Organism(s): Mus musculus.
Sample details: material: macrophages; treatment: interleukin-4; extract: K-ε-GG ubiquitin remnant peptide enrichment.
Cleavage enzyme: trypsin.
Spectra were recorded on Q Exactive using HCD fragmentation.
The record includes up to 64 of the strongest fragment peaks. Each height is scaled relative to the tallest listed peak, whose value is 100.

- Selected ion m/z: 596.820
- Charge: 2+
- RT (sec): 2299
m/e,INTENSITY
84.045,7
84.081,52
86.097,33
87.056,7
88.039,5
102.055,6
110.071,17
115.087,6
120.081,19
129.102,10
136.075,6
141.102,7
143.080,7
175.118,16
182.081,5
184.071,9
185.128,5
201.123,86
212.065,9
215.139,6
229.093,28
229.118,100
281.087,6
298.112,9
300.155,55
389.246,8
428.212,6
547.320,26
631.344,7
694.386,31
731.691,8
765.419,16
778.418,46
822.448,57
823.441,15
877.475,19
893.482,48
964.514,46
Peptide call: DLAAGAFGTK[+114.0429]K (95%)
Mods: a diglycine remnant of ubiquitin on K10
Chemical formula: C52H85N15O17
Theoretical neutral mass: 1191.6248 Da
Share of listed intensity explained: 72%
From protein: Helicase-like transcription factor (Hltf, Q6PCN7)
Taxon: Mus musculus
Labelled peaks: 389.246 (y2) | 547.320 (y4) | 694.386 (y5) | 765.419 (y6) | 822.448 (y7) | 893.482 (y8) | 964.514 (y9) | 229.118 (b2) | 300.155 (b3) | 428.212 (b5) | 129.102 (y1-H2O) | 88.039 (a1) | 201.123 (a2) | 115.087 (int. AA-CO) | 143.080 (int. AA) | 185.128 (int. LA) | 84.081 (K-NH3 immonium) | 86.097 (L/I immonium) | 120.081 (F immonium)